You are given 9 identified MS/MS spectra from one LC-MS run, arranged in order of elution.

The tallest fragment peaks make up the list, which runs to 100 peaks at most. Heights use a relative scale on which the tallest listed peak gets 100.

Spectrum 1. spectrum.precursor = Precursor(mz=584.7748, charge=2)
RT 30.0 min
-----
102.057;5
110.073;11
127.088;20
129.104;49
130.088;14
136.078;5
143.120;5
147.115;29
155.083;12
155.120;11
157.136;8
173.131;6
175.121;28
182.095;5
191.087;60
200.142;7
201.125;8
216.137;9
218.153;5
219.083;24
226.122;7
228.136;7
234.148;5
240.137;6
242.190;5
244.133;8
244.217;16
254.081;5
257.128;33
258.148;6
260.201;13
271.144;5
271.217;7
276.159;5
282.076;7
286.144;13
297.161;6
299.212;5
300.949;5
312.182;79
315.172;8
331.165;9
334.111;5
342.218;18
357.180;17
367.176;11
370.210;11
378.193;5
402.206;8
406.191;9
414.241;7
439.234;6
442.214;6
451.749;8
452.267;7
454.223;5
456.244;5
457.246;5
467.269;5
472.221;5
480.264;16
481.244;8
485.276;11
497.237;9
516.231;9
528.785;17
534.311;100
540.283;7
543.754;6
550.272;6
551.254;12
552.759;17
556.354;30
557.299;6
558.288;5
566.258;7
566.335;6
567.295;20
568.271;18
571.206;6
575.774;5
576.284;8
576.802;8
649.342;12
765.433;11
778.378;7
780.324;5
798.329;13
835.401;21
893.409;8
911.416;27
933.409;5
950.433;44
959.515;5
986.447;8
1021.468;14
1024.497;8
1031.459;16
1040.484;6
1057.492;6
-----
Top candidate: M[Oxidation]AN[Deamidated]GEDPYVR
Est. probability: 90%
Other possibilities: nothing close
Bonds covered: 7 of 9
Precursor neutral mass: 1167.535 Da
Peaks accounted for:
immonium E	102.057
immonium Y	136.078
b(2)-CH4SO	155.083
y(1)	175.121
a(2)	191.087
b(2)	219.083
b(3)	334.111
y(4)	534.311
prec-CH4SO++	552.759
b(6)-CH4SO	571.206
y(5)	649.342
y(6)	778.378
y(7)	835.401
y(8)-NH3	933.409
y(8)	950.433
y(9)	1021.468

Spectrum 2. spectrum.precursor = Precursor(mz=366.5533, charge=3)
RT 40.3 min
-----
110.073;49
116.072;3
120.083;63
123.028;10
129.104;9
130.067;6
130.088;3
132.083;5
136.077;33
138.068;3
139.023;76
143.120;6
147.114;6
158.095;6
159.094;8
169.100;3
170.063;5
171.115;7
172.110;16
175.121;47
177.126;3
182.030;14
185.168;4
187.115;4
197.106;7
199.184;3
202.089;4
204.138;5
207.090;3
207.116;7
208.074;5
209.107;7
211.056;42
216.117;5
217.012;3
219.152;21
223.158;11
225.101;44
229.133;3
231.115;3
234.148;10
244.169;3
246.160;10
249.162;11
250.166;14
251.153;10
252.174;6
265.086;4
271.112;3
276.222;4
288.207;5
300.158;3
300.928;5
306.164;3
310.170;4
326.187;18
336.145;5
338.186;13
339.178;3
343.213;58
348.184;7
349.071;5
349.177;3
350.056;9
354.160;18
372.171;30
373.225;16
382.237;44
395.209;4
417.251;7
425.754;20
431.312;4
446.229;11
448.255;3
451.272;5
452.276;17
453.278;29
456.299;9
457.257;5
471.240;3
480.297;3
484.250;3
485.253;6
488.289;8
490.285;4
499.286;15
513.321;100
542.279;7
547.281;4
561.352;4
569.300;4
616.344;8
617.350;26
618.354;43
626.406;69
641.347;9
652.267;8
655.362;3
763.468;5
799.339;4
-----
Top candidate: VFSHLGIPAR selected as M+1
Est. probability: 99%
Other possibilities: nothing close
Bonds covered: 9 of 9
Species: Leuconostoc gasicomitatum
Precursor neutral mass: 1096.638 Da (M+1 peak)
Peaks accounted for:
immonium H	110.073
immonium F	120.083
LG-CO internal	143.120
y(1)-NH3	158.095
PA internal	169.100
LG internal	171.115
y(3)++	172.110
y(1)	175.121
SH-CO internal	197.106
SH-H2O internal	207.090
a(2)	219.152
HL-CO internal	223.158
SH internal	225.101
b(2)-H2O	229.133
y(2)	246.160
HL internal	251.153
y(3)-NH3	326.187
SHL internal	338.186
y(3)	343.213
FSH-H2O internal	354.160
FSH internal	372.171
y(7)++	382.237
SHLG internal	395.209
y(8)++	425.754
y(4)	456.299
b(4)	471.240
y(9)-H2O++	490.285
y(9)++	499.286
y(5)	513.321
y(6)	626.406
b(6)	641.347
y(7)	763.468

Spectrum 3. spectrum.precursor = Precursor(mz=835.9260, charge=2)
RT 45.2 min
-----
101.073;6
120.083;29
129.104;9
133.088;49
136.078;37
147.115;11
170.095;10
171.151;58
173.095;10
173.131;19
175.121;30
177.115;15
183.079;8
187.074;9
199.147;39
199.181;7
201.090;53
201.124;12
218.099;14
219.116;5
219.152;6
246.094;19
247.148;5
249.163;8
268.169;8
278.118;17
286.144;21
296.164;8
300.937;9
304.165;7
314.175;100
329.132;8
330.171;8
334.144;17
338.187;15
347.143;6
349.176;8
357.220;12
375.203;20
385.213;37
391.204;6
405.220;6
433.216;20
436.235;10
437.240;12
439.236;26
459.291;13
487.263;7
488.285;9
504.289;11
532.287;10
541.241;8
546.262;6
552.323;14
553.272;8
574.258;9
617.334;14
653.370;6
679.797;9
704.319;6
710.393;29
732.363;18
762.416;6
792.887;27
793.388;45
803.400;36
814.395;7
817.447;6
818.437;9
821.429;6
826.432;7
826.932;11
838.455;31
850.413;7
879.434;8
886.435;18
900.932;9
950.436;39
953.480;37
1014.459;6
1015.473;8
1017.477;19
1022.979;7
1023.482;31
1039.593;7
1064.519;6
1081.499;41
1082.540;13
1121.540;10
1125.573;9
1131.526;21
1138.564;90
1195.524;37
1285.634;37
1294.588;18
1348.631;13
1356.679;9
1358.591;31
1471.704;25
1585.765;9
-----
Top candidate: VVDAFGQDQGTLTYR selected as M+1
Est. probability: 99%
Other possibilities: nothing close
Bonds covered: 12 of 14
Precursor neutral mass: 1669.837 Da (M+1 peak)
Peaks accounted for:
immonium Q	101.073
immonium F	120.083
immonium Y	136.078
a(2)	171.151
y(1)	175.121
b(2)	199.147
VDA internal	286.144
b(3)-H2O	296.164
b(3)	314.175
DAF internal	334.144
y(2)	338.187
a(4)	357.220
b(4)	385.213
VDAF internal	433.216
y(3)	439.236
a(5)	504.289
b(5)	532.287
y(4)	552.323
y(5)	653.370
y(6)	710.393
y(7)-NH3	821.429
y(7)	838.455
y(8)	953.480
b(10)	1017.477
y(9)-NH3	1064.519
y(10)-NH3	1121.540
y(10)	1138.564
y(11)	1285.634
y(12)	1356.679
y(13)	1471.704

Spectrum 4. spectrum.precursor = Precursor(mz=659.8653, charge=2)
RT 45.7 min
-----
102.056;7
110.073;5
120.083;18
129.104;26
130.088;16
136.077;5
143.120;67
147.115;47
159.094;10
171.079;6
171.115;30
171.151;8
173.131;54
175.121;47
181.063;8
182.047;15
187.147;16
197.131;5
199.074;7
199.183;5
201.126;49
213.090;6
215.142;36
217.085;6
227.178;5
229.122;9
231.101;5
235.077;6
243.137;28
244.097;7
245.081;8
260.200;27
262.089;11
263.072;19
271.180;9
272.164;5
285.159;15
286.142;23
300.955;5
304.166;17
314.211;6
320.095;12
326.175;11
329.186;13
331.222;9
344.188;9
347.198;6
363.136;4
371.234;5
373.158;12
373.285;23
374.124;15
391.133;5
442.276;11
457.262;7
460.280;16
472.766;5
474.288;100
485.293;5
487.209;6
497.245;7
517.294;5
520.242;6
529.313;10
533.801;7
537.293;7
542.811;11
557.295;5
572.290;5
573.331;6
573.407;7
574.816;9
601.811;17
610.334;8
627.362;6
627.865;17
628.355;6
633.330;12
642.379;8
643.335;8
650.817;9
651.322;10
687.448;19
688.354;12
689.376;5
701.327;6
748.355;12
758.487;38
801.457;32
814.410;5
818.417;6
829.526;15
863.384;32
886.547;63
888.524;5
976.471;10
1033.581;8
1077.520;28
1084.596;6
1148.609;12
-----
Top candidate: GIN[Deamidated]M[Oxidation]GAANSILIK
Est. probability: 99%
Other possibilities: nothing close
Bonds covered: 10 of 12
Precursor neutral mass: 1317.716 Da
Peaks accounted for:
y(1)-H2O	129.104
y(1)-NH3	130.088
a(2)	143.120
y(1)	147.115
b(2)	171.115
y(2)	260.200
b(3)	286.142
SIL internal	314.211
N[Deamidated]M[Oxidation]G internal	320.095
y(7)-NH3++	371.234
y(3)	373.285
N[Deamidated]M[Oxidation]GA internal	391.133
y(10)-CH4SO++	485.293
b(6)-CH4SO	497.245
y(10)++	517.294
y(11)-CH4SO++	542.811
y(5)	573.407
y(11)++	574.816
prec-CH4SO++	627.865
y(6)	687.448
y(7)	758.487
y(8)	829.526
y(9)	886.547
y(10)	1033.581
y(11)	1148.609

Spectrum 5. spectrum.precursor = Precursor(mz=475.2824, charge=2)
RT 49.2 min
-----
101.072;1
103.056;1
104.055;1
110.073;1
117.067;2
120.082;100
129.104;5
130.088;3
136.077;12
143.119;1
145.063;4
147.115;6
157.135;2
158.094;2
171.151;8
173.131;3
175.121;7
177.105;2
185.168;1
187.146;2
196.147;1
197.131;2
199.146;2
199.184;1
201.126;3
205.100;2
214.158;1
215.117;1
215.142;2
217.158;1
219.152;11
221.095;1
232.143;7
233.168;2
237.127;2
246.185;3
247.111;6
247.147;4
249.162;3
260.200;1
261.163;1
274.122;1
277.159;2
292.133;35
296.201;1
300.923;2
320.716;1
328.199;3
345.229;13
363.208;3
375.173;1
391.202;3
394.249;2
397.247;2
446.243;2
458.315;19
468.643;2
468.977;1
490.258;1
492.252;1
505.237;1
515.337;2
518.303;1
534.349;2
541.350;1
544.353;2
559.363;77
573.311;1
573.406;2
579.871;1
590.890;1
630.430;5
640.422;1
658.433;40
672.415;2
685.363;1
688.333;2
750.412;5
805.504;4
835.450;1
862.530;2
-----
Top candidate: SGFVTIIGR
Est. probability: 99%
Other possibilities: nothing close
Bonds covered: 8 of 8
Precursor neutral mass: 948.550 Da
Peaks accounted for:
a(2)	117.067
immonium F	120.082
b(2)	145.063
y(1)-NH3	158.094
VT-CO internal	173.131
y(1)	175.121
GF-CO internal	177.105
TI-CO internal	187.146
TI-H2O internal	197.131
VT internal	201.126
GF internal	205.100
y(2)-NH3	215.117
TI internal	215.142
FV-CO internal	219.152
y(2)	232.143
FV internal	247.147
b(3)-H2O	274.122
b(3)	292.133
y(6)-H2O++	320.716
y(3)-NH3	328.199
y(3)	345.229
a(4)	363.208
b(4)	391.202
y(7)-H2O++	394.249
y(4)	458.315
b(5)	492.252
y(5)-H2O	541.350
y(5)	559.363
y(6)-H2O	640.422
y(6)	658.433
y(7)	805.504
y(8)	862.530

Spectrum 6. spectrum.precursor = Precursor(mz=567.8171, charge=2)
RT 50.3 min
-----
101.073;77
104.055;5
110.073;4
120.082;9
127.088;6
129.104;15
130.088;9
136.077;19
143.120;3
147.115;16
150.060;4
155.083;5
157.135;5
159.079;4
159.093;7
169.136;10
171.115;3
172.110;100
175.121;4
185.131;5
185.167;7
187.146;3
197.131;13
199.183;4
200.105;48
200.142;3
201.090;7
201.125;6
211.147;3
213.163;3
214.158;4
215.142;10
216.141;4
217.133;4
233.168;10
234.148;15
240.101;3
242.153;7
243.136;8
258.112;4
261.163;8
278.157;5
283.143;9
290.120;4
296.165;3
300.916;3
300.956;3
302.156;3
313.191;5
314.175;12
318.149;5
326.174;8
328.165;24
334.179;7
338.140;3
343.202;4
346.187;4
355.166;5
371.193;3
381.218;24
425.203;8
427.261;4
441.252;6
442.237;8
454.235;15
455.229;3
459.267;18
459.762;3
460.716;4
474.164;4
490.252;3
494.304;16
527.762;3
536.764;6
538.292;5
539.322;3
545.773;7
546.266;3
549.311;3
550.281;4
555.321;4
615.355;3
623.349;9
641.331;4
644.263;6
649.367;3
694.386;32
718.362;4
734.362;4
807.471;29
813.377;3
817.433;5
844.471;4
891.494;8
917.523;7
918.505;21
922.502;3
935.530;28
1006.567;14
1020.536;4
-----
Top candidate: [Carbamidomethyl]-AAQLAEIFSK
Est. probability: 85%
Other possibilities: nothing close
Bonds covered: 9 of 9
Species: Leuconostoc gelidum
Precursor neutral mass: 1133.620 Da
Peaks accounted for:
a(1)	101.073
immonium F	120.082
y(1)-H2O	129.104
y(1)-NH3	130.088
y(1)	147.115
LA-CO internal	157.135
a(2)	172.110
LA internal	185.131
b(2)	200.105
AE internal	201.090
QL-CO internal	214.158
EI-CO internal	215.142
IF-CO internal	233.168
y(2)	234.148
QL internal	242.153
EI internal	243.136
IF internal	261.163
LAE-H2O internal	296.165
AQL internal	313.191
LAE internal	314.175
b(3)	328.165
y(3)	381.218
LAEI internal	427.261
b(4)	441.252
QLAE internal	442.237
y(8)-H2O++	459.267
y(4)	494.304
y(5)	623.349
b(6)	641.331
y(6)	694.386
y(7)	807.471
y(8)-H2O	917.523
y(8)-NH3	918.505
y(8)	935.530
y(9)	1006.567

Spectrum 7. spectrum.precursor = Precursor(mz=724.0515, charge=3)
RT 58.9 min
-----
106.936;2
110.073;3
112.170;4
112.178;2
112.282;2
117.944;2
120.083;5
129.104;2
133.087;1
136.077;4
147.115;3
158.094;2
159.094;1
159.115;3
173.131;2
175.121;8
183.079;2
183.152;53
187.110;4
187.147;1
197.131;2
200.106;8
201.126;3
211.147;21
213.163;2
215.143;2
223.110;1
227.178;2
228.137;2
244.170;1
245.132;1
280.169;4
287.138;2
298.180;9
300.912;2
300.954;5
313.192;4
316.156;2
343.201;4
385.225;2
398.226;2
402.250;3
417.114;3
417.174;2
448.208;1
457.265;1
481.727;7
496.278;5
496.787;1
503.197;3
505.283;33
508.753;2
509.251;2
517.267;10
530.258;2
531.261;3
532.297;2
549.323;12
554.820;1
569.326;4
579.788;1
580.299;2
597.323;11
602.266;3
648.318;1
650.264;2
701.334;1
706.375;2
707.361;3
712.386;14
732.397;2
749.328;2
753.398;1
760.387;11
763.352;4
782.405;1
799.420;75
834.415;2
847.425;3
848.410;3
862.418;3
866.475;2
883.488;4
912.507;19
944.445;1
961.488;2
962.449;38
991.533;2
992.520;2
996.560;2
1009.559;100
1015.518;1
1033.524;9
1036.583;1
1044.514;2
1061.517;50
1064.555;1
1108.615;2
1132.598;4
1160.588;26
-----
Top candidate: AQIFHYSDVVPISYFNIR selected as M+1
Est. probability: 99%
Other possibilities: nothing close
Bonds covered: 14 of 17
Precursor neutral mass: 2169.133 Da (M+1 peak)
Peaks accounted for:
immonium H	110.073
immonium F	120.083
immonium Y	136.077
y(1)-NH3	158.094
IS-CO internal	173.131
y(1)	175.121
b(2)-NH3	183.079
PI-CO internal	183.152
VP internal	197.131
b(2)	200.106
IS internal	201.126
PI internal	211.147
NI internal	228.137
PIS-H2O internal	280.169
PIS internal	298.180
b(3)	313.192
y(3)-NH3	385.225
IFH internal	398.226
y(3)	402.250
b(8)++	481.727
y(8)-H2O++	496.278
HYSD internal	503.197
y(8)++	505.283
b(9)++	531.261
y(4)-NH3	532.297
y(4)	549.323
y(9)++	554.820
a(5)	569.326
b(5)-NH3	580.299
b(5)	597.323
y(5)	712.386
a(6)	732.397
b(6)	760.387
y(6)	799.420
b(7)	847.425
y(7)	912.507
b(8)-H2O	944.445
b(8)	962.449
y(8)	1009.559
a(9)	1033.524
b(9)	1061.517
a(10)	1132.598
b(10)	1160.588

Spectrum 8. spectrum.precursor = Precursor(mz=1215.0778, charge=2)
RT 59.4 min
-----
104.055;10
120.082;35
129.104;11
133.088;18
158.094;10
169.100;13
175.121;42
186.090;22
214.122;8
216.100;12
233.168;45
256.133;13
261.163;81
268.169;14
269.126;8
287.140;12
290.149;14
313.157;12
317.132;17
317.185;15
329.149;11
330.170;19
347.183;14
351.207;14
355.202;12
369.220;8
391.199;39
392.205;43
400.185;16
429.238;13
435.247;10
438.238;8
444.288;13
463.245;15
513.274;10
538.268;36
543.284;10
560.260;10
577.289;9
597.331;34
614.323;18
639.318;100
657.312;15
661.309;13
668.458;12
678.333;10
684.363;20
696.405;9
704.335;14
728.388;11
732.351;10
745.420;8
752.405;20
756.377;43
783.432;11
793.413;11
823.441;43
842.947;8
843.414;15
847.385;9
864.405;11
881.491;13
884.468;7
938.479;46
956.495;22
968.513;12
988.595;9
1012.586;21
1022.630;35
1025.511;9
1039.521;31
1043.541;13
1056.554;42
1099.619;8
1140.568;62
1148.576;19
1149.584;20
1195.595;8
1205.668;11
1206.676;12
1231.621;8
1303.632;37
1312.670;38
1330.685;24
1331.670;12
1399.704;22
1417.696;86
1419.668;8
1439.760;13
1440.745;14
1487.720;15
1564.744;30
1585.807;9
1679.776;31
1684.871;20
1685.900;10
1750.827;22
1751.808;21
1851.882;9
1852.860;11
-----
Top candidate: FLMANTADFNYTTDAITFTDR selected as M+1
Est. probability: 99%
Other possibilities: nothing close
Bonds covered: 17 of 20
Precursor neutral mass: 2428.141 Da (M+1 peak)
Peaks accounted for:
immonium M	104.055
immonium F	120.082
y(1)-NH3	158.094
y(1)	175.121
a(2)	233.168
b(2)	261.163
ANT-H2O internal	269.126
ANT internal	287.140
y(2)	290.149
MAN internal	317.132
y(3)	391.199
b(3)	392.205
a(4)	435.247
b(4)	463.245
y(4)	538.268
b(5)-NH3	560.260
b(5)	577.289
y(5)	639.318
b(6)-NH3	661.309
b(6)	678.333
b(7)-NH3	732.351
y(6)	752.405
y(7)	823.441
b(8)	864.405
y(9)	1039.521
y(10)	1140.568
y(11)	1303.632
y(13)	1564.744
y(14)	1679.776
y(15)	1750.827

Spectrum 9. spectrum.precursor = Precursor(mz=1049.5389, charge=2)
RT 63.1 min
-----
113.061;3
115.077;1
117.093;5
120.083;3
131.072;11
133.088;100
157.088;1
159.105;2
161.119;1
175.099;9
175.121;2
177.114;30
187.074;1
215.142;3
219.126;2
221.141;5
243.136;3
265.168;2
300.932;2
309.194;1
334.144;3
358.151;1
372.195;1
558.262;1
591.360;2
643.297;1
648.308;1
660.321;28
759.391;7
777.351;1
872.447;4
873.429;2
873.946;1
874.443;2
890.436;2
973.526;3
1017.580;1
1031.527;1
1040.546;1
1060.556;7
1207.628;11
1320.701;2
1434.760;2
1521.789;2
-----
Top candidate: EIFGESNIFSTIVPQMER selected as M+1
Est. probability: 99%
Other possibilities: nothing close
Bonds covered: 10 of 17
Species: Leuconostoc gasicomitatum
Precursor neutral mass: 2097.063 Da (M+1 peak)
Peaks accounted for:
immonium F	120.083
y(1)	175.121
a(2)	215.142
b(2)	243.136
FGE internal	334.144
b(3)-H2O	372.195
b(5)-H2O	558.262
y(5)-NH3	643.297
y(5)	660.321
y(6)	759.391
b(7)	777.351
b(8)	890.436
y(8)	973.526
y(9)	1060.556
y(10)	1207.628
y(12)	1434.760
y(13)	1521.789

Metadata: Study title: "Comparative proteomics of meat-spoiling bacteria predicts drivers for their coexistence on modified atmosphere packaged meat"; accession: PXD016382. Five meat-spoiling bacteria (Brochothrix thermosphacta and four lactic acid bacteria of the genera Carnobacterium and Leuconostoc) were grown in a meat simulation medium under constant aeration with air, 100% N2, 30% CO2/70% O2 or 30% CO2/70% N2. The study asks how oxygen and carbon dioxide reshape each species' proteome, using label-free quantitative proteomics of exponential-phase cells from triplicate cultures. Conditions of this sample: material: bacterial cells; medium: meat simulation medium; time: exponential growth phase. The enzyme used for digestion was trypsin. Spectra from Q Exactive HF-X, fragmentation method HCD.